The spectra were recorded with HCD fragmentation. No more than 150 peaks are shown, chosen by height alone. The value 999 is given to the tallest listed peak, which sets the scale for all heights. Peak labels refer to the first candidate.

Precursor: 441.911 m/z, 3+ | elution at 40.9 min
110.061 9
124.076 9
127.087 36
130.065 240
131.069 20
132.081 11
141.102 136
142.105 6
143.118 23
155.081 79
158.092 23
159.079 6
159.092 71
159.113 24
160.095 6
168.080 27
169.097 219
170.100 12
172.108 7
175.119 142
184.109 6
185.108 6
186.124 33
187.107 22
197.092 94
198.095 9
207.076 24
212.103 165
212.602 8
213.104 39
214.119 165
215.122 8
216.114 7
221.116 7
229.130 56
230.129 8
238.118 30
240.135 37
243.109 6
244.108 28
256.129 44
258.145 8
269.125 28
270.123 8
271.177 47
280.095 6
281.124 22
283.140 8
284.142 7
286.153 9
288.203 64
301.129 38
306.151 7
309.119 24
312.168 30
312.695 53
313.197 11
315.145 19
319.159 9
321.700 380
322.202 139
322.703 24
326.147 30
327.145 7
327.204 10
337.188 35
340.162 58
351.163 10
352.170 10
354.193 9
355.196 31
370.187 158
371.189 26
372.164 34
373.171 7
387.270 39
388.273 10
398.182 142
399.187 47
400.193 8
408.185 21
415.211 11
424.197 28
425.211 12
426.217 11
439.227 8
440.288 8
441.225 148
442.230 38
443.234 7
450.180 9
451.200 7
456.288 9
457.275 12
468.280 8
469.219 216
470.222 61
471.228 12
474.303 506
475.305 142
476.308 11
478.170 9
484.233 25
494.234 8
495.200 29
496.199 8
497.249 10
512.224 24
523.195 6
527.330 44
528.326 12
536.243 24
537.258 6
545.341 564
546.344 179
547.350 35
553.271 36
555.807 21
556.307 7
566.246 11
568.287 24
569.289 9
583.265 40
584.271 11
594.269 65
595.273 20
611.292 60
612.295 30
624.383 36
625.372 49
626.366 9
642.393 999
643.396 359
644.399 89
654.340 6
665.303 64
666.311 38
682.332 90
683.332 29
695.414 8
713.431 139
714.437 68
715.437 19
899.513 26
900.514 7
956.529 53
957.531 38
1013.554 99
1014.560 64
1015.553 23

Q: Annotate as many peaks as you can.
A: 642.393 y6, 545.341 y5, 474.303 y4, 321.700 y6^2, 643.396 y6 M+1, 169.097 AP internal, 469.219 PGGWA internal, 546.344 y5 M+1, 214.119 b2, 212.103 NP internal, 175.119 y1, 398.182 PGGW internal, 475.305 y4 M+1, 322.202 y6^2 M+1, 713.431 y7, 141.102 AP-28 internal, 1013.554 y10, 197.092 b2-17, 682.332 b7, 644.399 y6 M+2, 155.081 PG internal, 159.092 W immonium, 714.437 y7 M+1, 594.269 b6-17, 1014.560 y10 M+1, 288.203 y2, 665.303 b7-17, 470.222 PGGWA internal M+1, 611.292 b6, 312.695 y6-18^2, 956.529 y9, 625.372 y6-17, 271.177 y2-17, 399.187 PGGW internal M+1, 256.129 PAS internal, 527.330 y5-18, 387.270 y3, 213.104 NP internal M+1, 666.311 b7-17 M+1, 957.531 y9 M+1, 301.129 GGW internal, 240.135 APA internal, 624.383 y6-18, 127.087 PG-28 internal, 547.350 y5 M+2, 372.164 GGWA internal, 186.124 a2, 355.196 PASV internal, 326.147 NPGG internal, 612.295 b6 M+1, 238.118 PAS-18 internal, 683.332 b7 M+1, 269.125 NPG internal, 244.108 GW internal, 899.513 y8, 322.703 y6^2 M+2, 159.113 SV-28 internal, 158.092 y1-17, 187.107 SV internal, 555.807 y11^2, 408.185 b5-17, 595.273 b6-17 M+1, 315.145 GWA internal, 715.437 y7 M+2, 425.211 b5, 170.100 AP internal M+1, 457.275 y4-17, 471.228 PGGWA internal M+2, 313.197 y6-18^2 M+1, 476.308 y4 M+2, 388.273 y3 M+1, 351.163 b4-17, 198.095 b2-17 M+1, 456.288 y4-18, 258.145 ASV internal, 468.280 PASVL internal, 400.193 PGGW internal M+2, 215.122 b2 M+1, 695.414 y7-18, 216.114 GW-28 internal, 900.514 y8 M+1, 556.307 y11^2 M+1, 373.171 GGWA internal M+1, 160.095 W immonium M+1, 654.340 a7, 184.109 NP-28 internal, 142.105 AP-28 internal M+1

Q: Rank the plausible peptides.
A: {"VNPGGWAPASVLR": "firm, 99%"}

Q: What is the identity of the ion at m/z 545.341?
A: The peak at m/z 545.341 is assigned to y5, which represents the last 5 residues (ASVLR), charge 1+.

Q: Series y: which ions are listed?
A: y1, y2, y3, y4, y5, y6, y7, y8, y9, y10 and y11.